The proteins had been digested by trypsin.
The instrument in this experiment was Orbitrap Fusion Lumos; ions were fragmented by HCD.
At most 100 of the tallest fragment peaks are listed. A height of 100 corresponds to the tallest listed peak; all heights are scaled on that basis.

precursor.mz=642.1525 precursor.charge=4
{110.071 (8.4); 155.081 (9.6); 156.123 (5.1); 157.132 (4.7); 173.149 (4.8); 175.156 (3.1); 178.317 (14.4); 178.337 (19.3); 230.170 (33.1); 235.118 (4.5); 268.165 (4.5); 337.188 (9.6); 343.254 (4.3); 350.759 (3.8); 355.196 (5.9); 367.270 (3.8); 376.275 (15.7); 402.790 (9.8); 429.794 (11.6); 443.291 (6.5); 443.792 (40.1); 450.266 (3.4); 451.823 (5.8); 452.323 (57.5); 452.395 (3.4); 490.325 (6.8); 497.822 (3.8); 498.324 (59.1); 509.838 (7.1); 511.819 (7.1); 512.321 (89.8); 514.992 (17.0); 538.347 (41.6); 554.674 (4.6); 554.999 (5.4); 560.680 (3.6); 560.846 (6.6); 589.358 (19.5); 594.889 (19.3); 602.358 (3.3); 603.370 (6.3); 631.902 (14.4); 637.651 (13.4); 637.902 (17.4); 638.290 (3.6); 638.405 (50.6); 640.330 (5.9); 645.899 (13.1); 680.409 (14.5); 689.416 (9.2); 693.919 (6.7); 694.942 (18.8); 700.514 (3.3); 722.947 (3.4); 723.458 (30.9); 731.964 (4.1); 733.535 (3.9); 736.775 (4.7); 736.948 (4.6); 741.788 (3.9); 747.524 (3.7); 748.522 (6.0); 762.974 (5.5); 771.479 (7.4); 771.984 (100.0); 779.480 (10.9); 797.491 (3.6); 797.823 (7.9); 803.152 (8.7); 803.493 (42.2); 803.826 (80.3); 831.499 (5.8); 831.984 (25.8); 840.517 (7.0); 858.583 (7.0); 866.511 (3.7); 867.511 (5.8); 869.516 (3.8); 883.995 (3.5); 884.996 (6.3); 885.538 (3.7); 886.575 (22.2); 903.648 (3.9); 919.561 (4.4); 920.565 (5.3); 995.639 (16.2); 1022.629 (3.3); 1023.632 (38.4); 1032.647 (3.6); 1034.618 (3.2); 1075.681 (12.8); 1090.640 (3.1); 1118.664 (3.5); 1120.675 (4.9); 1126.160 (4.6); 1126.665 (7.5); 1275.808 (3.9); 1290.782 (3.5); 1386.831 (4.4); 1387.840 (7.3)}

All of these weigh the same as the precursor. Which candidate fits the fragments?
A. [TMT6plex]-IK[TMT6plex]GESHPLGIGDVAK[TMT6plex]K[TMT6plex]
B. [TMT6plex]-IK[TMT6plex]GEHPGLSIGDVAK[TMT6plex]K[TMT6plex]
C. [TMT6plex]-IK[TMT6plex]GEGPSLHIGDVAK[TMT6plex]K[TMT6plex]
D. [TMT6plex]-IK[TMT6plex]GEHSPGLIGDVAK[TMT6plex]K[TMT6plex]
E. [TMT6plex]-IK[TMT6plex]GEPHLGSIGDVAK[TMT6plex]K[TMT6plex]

B. b and y ions matched: 21 for A, 33 for B, 21 for C, 25 for D and 28 for E.

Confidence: 0.99
Annotated peaks: [(110.071, "immonium H"), (155.081, "internal PG"), (230.170, "intact tag"), (235.118, "internal HP"), (268.165, "internal PGL"), (343.254, "b(1)"), (350.759, "b(2)^2"), (355.196, "internal PGLS"), (367.270, "y(2)^2"), (376.275, "y(1)"), (402.790, "y(3)^2"), (443.792, "b(4)^2"), (452.323, "y(4)^2"), (509.838, "y(5)^2"), (512.321, "b(5)^2"), (514.992, "y(11)^3"), (538.347, "y(6)^2"), (560.680, "y(12)^3"), (560.846, "b(6)^2"), (589.358, "b(7)^2"), (594.889, "y(7)^2"), (637.651, "precursor-H2O^4"), (637.902, "precursor-NH3^4"), (638.405, "y(8)^2"), (645.899, "b(8)^2"), (680.409, "b(9)-H2O^2"), (689.416, "b(9)^2"), (694.942, "y(9)^2"), (700.514, "b(2)"), (723.458, "y(10)^2"), (733.535, "y(2)"), (736.948, "b(10)-H2O^2"), (741.788, "y(15)^3"), (762.974, "y(11)-H2O^2"), (771.984, "y(11)^2"), (831.499, "y(12)-H2O^2"), (831.984, "b(12)^2"), (840.517, "y(12)^2"), (858.583, "a(4)"), (886.575, "b(4)"), (903.648, "y(4)"), (995.639, "a(5)"), (1023.632, "b(5)"), (1075.681, "y(6)"), (1120.675, "b(6)"), (1275.808, "y(8)"), (1290.782, "b(8)")]